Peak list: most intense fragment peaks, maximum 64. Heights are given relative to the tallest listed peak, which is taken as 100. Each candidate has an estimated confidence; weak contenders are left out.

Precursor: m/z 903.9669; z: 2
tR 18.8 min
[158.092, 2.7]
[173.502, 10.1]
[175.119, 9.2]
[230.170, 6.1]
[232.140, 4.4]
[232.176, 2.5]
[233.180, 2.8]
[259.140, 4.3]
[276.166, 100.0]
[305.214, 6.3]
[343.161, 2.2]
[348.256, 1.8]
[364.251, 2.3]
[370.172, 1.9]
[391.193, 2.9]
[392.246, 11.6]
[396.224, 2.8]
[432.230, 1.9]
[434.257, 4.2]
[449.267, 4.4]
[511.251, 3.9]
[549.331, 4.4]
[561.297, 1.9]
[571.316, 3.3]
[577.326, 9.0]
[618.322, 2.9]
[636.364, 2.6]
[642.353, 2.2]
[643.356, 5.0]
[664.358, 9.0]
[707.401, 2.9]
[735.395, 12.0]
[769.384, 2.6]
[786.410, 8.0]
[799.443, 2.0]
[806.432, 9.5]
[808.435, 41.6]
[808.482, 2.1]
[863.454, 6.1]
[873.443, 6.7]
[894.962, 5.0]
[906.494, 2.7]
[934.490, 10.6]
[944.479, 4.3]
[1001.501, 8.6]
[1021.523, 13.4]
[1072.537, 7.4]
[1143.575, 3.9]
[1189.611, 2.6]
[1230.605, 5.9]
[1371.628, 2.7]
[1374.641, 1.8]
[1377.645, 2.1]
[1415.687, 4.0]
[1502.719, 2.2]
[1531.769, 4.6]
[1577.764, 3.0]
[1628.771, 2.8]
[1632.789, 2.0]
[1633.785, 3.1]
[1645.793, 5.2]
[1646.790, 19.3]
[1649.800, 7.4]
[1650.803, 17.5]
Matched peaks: 175.119: y1, 276.166: y2, 391.193: y3, 561.297: y5, 618.322: y6, 786.410: y8, 873.443: y9, 944.479: y10, 1001.501: y11, 1072.537: y12, 1143.575: y13, 1230.605: y14, 1415.687: y16, 392.246: b1, 449.267: b2, 577.326: b3, 664.358: b4, 735.395: b5, 806.432: b6, 863.454: b7, 934.490: b8, 1021.523: b9, 1189.611: b11, 1531.769: b15, 158.092: y1-NH3, 259.140: y2-NH3, 769.384: y8-NH3, 364.251: a1, 549.331: a3, 636.364: a4, 707.401: a5, 906.494: a8, 894.962: prec-H2O^2+, 343.161: int. GGID, 396.224: int. PAGGI, 511.251: int. PAGGID, 305.214: whole tag
ID: (+304.21)-SGQSAAGASPAGGIDTR
Confidence: high
Monoisotopic mass: 1805.9192 Da; Mass error: +0.0 ppm; Bond coverage: 14 of 16; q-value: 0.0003; Protein: Filamin A (Flna, A0A8I5ZV49); Residues: 8-24; Neutral mass: 1805.919 Da; Order not fixed by the main ion series: P10-A11, G13-I14

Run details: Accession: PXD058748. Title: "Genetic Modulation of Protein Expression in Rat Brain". organism=Rattus norvegicus. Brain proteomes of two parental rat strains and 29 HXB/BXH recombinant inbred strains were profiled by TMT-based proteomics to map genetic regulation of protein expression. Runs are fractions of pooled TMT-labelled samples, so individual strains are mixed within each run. The sample: material: whole brain. Peptides were produced with trypsin as the protease. Acquired on Orbitrap Fusion with HCD.